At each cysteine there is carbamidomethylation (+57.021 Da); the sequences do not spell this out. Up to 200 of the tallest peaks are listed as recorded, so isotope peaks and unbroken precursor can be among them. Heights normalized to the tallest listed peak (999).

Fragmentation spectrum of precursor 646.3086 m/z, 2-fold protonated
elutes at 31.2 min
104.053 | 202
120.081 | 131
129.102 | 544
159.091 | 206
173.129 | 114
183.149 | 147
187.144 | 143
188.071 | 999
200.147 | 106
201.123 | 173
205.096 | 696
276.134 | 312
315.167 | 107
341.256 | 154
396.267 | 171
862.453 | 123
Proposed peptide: KEGDWLCVER
Reliability: 0.60
Ions assigned: 159.091 immonium W | 315.167 b3

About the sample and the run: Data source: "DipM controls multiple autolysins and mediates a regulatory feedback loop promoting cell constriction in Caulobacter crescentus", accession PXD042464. Origin (species): Caulobacter vibrioides. Recorded for this sample: strain: NA1000 derivative; material: cells; extract: anti-FLAG co-immunoprecipitation after formaldehyde crosslinking. Protein cleavage by trypsin. These are HCD spectra acquired on Q Exactive Plus.